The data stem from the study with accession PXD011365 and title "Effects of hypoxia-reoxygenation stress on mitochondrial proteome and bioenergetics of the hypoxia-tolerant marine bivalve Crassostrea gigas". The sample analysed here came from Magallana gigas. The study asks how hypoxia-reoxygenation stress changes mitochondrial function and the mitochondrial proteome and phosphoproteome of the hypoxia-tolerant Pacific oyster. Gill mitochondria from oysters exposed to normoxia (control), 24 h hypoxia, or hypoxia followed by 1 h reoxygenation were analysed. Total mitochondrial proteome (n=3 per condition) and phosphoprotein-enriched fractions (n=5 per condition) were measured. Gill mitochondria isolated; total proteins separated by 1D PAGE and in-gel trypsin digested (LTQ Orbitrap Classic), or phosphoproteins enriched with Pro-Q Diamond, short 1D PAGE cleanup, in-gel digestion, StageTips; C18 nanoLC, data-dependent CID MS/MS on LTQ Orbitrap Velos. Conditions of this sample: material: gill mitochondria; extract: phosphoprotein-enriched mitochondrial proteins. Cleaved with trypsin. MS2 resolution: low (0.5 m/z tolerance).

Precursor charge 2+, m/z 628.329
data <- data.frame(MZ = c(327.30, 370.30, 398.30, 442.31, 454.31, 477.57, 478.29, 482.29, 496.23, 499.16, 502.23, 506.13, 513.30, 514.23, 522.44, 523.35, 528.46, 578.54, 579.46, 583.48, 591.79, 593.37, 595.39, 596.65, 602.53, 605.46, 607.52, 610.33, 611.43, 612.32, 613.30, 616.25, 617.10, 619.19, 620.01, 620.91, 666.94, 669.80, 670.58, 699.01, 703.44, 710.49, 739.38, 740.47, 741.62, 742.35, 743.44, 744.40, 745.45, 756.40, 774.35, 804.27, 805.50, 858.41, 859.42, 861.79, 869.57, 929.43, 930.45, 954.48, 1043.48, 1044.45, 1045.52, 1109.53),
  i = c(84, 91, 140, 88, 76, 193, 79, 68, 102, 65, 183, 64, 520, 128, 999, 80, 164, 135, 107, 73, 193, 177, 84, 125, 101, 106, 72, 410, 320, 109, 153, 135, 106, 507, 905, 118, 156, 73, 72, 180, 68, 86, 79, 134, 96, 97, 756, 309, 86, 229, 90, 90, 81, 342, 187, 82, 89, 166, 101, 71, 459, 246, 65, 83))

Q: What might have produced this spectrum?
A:
#1 VLNADPEEQIK (99%)

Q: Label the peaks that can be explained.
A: 327.30 (b3); 370.30 (a4 or y3-H2O); 398.30 (b4); 496.23 (b5-NH3); 513.30 (b5); 514.23 (b5 M+1); 522.44 (y9^2); 593.37 (b6-NH3); 610.33 (b6); 619.19 (precursor-H2O^2); 739.38 (b7); 743.44 (y6); 744.40 (y6 M+1); 858.41 (y7); 859.42 (y7 M+1); 929.43 (y8); 930.45 (y8 M+1); 1043.48 (y9); 1044.45 (y9 M+1); 1109.53 (b10)